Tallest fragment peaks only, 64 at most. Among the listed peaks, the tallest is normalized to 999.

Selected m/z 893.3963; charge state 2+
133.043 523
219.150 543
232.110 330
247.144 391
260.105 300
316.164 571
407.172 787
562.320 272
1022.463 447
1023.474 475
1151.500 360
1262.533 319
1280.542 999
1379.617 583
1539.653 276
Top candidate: VFC[+57.0215]VEEEDSESSLQK - fairly confident
Molecular formula: C74H116N18O31S | Calculated monoisotopic mass: 1784.7775 Da | Bonds covered: 6 of 14 | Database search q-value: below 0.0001 | Organism: Homo sapiens | Neutral mass: 1784.778 Da | Residues the ladder does not order: V1-F2, E7-E10, S11-K15
Assignments:
133.043 523 imm C(cam)
219.150 543 a2
232.110 330 C[+57.0215]V-28 internal
247.144 391 b2
260.105 300 C[+57.0215]V internal
316.164 571 unassigned
407.172 787 b3
562.320 272 y5
1022.463 447 y9
1023.474 475 y9 M+1
1151.500 360 y10
1262.533 319 y11-18
1280.542 999 y11
1379.617 583 y12
1539.653 276 y13

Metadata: The sample material stems from Homo sapiens. Recorded for this sample: strain: MiaPaCa-2; material: cell lysate immunoprecipitate; genotype: Flag-NUPR1 overexpression; treatment: glucose starvation; time: 24 h; extract: anti-Flag immunoprecipitation. Digestion enzyme: trypsin. Note that the data were acquired on Q Exactive Plus with HCD fragmentation.